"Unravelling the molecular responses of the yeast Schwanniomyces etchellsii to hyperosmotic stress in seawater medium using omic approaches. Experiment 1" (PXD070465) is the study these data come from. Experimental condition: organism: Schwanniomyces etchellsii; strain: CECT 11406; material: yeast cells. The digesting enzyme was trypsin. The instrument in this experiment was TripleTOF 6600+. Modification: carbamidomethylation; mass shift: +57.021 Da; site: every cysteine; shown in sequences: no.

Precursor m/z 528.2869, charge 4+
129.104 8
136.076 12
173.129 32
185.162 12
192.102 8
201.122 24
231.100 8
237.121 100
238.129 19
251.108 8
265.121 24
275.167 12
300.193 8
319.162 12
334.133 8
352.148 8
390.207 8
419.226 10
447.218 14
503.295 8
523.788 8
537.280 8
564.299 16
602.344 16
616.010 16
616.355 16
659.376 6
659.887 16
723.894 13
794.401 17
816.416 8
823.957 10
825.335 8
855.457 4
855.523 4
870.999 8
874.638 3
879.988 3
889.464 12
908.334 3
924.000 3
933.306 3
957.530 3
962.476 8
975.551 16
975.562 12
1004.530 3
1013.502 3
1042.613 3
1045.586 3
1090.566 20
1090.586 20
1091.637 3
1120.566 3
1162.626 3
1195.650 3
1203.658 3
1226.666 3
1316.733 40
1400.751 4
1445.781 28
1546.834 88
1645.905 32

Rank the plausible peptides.
TYSLVTELIDTKDKLDGAK
Probability: 0.99

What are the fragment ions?
237.121 a2; 1546.834 y14; 1316.733 y12; 1645.905 y15; 1445.781 y13; 201.122 y2-NH3; 265.121 b2; 1090.566 y10; 794.401 b7; 564.299 b5; 602.344 y11^2+; 616.010 y17^3+; 975.551 y9; 447.218 b4-H2O; 136.076 imm Y; 275.167 y3; 889.464 b8-H2O; 129.104 y1-H2O; 231.100 internal TE; 300.193 internal SLV; 334.133 b3-H2O; 352.148 b3; 523.788 p-H2O^4+; 537.280 y10-NH3^2+; 870.999 y16-H2O^2+; 879.988 y16^2+; 957.530 y9-H2O; 1203.658 y11

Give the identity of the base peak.
The peak at m/z 237.121 is the ion a2, which here means the first 2 residues (TY), charge 1+, minus CO.

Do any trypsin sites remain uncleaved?
The peptide has 2, after K12 and K14.

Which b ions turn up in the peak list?
b2, b3, b5 and b7.